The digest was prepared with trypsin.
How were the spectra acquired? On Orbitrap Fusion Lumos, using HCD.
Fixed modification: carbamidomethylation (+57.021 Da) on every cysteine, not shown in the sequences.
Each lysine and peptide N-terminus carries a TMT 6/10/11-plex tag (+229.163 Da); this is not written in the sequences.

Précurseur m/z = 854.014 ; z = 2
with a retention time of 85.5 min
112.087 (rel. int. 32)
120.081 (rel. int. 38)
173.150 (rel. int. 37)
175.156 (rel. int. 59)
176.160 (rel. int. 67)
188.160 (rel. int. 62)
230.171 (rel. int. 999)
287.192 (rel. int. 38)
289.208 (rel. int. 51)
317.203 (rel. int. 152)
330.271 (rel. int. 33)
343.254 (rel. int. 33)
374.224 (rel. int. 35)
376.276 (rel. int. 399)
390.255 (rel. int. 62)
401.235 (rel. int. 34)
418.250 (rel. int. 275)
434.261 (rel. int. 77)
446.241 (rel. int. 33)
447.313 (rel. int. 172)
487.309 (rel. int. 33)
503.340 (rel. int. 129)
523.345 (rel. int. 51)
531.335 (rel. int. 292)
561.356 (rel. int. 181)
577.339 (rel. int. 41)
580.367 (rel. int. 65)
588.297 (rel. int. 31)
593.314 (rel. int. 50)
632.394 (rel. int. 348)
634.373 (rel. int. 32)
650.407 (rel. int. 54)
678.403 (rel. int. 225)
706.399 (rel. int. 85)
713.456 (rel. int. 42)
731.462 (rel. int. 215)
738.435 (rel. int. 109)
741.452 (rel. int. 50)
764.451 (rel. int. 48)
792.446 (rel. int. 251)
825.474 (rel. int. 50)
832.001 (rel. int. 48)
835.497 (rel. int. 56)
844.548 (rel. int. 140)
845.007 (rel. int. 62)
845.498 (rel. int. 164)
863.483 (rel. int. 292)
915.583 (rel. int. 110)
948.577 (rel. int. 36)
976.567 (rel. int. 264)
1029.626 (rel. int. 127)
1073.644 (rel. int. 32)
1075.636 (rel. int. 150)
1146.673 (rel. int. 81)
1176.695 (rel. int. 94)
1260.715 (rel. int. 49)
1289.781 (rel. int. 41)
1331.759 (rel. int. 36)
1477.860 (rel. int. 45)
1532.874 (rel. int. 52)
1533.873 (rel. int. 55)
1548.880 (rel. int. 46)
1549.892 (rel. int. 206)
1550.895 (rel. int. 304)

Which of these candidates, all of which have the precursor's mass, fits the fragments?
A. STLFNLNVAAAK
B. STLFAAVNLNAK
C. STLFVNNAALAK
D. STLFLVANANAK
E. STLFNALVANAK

Choose E, STLFNALVANAK.

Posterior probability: 0.99
Peak labels: 376.276 y1, 447.313 y2, 561.356 y3, 632.394 y4, 731.462 y5, 844.548 y6, 915.583 y7, 1029.626 y8, 1176.695 y9, 1289.781 y10, 317.203 b1, 418.250 b2, 531.335 b3, 678.403 b4, 792.446 b5, 863.483 b6, 976.567 b7, 1075.636 b8, 1146.673 b9, 1260.715 b10, 1331.759 b11, 289.208 a1, 390.255 a2, 503.340 a3, 650.407 a4, 764.451 a5, 835.497 a6, 948.577 a7, 845.007 p-H2O++, 845.498 p-NH3++, 446.241 internal-LFNA, 120.081 Imm-F, 230.171 intact tag